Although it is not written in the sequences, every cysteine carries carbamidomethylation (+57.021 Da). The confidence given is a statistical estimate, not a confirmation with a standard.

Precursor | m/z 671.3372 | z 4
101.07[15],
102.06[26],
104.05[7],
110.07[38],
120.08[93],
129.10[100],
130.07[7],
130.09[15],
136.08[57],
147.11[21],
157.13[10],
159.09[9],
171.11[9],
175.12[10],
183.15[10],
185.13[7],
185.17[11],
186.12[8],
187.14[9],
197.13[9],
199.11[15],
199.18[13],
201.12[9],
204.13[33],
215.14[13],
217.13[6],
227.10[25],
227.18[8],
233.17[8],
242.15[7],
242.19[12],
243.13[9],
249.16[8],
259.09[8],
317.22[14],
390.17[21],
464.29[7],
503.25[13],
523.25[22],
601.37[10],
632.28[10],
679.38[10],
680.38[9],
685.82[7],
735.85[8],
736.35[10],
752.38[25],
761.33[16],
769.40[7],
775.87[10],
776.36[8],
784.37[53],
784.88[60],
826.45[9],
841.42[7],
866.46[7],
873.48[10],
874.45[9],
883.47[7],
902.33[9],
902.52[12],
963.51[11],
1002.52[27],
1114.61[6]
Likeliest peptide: LKPEYLEELPTMM[Oxidation]QHFSQFLGK [0.55]; alternatively LKPEYLEELPTM[Oxidation]MQHFSQFLGK [0.45]
Localization is not certain.
Taxon: Homo sapiens
Neutral mass: 2681.320 Da
Fragment ions (best match):
- 101.07: immonium Q
- 102.06: immonium E
- 104.05: immonium M
- 110.07: immonium H
- 120.08: immonium F
- 129.10: y1-H2O+
- 130.09: y1-NH3+
- 136.08: immonium Y
- 147.11: y1+
- 171.11: internal LG
- 186.12: y2-H2O+
- 199.11: internal PT
- 204.13: y2+
- 215.14: internal LE-CO
- 227.10: internal PE
- 242.19: b2+
- 243.13: internal LE
- 259.09: internal EE
- 317.22: y3+
- 390.17: internal PEY
- 464.29: y4+
- 503.25: internal PEYL
- 523.25: y13+++
- 679.38: y6+
- 735.85: y12++
- 736.35: y12++ 13C
- 752.38: y13-CH4SO++
- 761.33: internal PEYLEE
- 775.87: y13-NH3++
- 784.37: y13++
- 784.88: y13++ 13C
- 826.45: y7+
- 963.51: y8+
- 1002.52: b8+

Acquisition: The sample derives from Homo sapiens. Experimental condition: material: cells; extract: HLA class I bound peptides (immunoprecipitation); fraction: SCX fraction 3. MS2 fragmentation method: HCD.